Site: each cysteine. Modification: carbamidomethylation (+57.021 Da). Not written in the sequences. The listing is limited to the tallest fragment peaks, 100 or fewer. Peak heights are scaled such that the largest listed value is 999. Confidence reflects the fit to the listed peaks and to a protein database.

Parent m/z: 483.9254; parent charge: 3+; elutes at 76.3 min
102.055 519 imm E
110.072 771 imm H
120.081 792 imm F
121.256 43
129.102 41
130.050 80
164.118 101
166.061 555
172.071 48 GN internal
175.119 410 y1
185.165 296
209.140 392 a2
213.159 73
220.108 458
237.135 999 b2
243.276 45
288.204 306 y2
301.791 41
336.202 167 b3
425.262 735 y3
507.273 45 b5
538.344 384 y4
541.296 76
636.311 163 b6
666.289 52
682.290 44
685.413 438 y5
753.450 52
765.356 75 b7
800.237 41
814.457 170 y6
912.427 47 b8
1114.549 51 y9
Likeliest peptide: VHVGNEEFLHLR
Confidence in the match: 99%
PTMs: none
Chemical formula: C65H100N20O18
Mass error: +1.3 ppm
Matched intensity: 77%
Observed mass: 1448.754 Da
Residues the ladder does not order: V1-H2, G4-N5

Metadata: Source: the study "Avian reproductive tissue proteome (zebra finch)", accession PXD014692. The sample material stems from Taeniopygia guttata. Sample conditions: run type: fraction series; extract: RIPA buffer protein extract, SDS-PAGE in-gel tryptic digest. Protein cleavage by trypsin. Tandem mass spectra were obtained on Q Exactive by means of HCD fragmentation.